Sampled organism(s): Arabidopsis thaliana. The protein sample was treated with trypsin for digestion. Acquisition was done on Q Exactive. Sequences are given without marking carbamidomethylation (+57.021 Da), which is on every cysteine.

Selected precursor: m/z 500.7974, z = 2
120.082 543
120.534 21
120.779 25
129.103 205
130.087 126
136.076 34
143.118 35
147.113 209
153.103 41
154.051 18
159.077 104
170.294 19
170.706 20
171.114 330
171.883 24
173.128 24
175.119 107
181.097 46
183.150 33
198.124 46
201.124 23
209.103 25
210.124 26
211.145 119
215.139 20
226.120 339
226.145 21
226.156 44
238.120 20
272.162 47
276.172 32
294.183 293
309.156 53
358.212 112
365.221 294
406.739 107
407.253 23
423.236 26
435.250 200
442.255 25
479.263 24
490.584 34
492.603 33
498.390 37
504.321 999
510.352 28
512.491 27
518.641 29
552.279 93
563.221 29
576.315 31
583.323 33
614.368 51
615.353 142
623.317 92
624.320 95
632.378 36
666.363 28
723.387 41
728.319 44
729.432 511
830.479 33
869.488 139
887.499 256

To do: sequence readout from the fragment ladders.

The precursor has m/z 500.7974 and charge 2+, which gives a neutral mass of 999.580 Da.

The y ions, taken from the C-terminus, build up from water plus a proton (19.018):
y1 147.113: +128.095 = K
y2 294.183: +147.070 = F
y4 504.321: +210.138 = possibly L/I + P
y5 632.378: +128.057 = Q
y6 729.432: +97.054 = P
y7 830.479: +101.047 = T
y8 887.499: +57.020 = G
Step from the last y ion to MH+: 113.09 = L/I

The b-ion series, read from the N-terminus, with a start of 1.007 (one proton):
b2 171.114: +170.107 = possibly A + V, or G + L/I
b3 272.162: +101.048 = T

What the steps support is LGTPQ(210.138 Da)FK; they leave the rest open. L stands for leucine or isoleucine, which have the same mass.

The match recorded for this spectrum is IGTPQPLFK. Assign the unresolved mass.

210.138 Da is PL, whose residues add up to 210.137.
Calculated mass 999.575 Da; observed 999.580 Da.

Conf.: firm, 99%
Fragment ions:
- Imm-F, 120.082
- y1-H2O+, 129.103
- y1-NH3+, 130.087
- a2+, 143.118
- y1+, 147.113
- b2-H2O+, 153.103
- internal GT, 159.077
- b2+, 171.114
- internal PL-CO, 183.150
- internal PQ-CO, 198.124
- internal PL, 211.145
- internal PQ, 226.120
- b3+, 272.162
- y2-H2O+, 276.172
- y2+, 294.183
- internal PLF, 358.212
- y6++, 365.221
- y7-H2O++, 406.739
- y8-H2O++, 435.250
- b5-H2O+, 479.263
- y4+, 504.321
- b6-H2O+, 576.315
- internal PQPLF, 583.323
- y5-NH3+, 615.353
- y5+, 632.378
- y6+, 729.432
- y7+, 830.479
- y8-H2O+, 869.488
- y8+, 887.499